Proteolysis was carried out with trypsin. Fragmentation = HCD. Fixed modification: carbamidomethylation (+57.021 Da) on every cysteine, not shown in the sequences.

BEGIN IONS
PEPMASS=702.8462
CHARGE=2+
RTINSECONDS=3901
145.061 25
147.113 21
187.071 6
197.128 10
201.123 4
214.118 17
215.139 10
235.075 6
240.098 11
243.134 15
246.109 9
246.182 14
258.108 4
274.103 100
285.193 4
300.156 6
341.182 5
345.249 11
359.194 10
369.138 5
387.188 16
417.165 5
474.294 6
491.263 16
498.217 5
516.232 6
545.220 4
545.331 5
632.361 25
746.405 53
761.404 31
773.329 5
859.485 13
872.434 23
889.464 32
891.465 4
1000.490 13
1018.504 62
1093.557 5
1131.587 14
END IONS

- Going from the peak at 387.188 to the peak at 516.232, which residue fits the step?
  Taking the difference yields 129.044, in agreement with glutamate (E), residue mass 129.043.

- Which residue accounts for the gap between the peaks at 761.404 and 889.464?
  The peaks are 128.060 apart, matching glutamine (Q) with residue mass 128.059.

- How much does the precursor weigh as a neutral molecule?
  Computed: 1403.678 Da. Method: (m/z − 1.00728) × 2.

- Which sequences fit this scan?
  {"SGEIEQESAEVVK": "confident"}

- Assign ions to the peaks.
  y1 at 147.113, y2 at 246.182, y3 at 345.249, y4 at 474.294, y5 at 545.331, y6 at 632.361, y7 at 761.404, y8 at 889.464, y9 at 1018.504, y10 at 1131.587, b2 at 145.061, b3 at 274.103, b4 at 387.188, b5 at 516.232, b7 at 773.329, y8-NH3 at 872.434, y9-H2O at 1000.490, b5-H2O at 498.217, a3 at 246.109, a4 at 359.194, int. GE at 187.071, int. EI-CO at 215.139, int. EQ-H2O at 240.098, int. EI at 243.134, int. EQ at 258.108, int. GEI at 300.156

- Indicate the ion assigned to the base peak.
  The peak at m/z 274.103 belongs to b3, i.e. the first 3 residues (SGE), charge 1+.

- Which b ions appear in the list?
  b2, b3, b4, b5 and b7.

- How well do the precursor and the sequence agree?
  Error -0.1 ppm vs. calculated m/z 702.8463.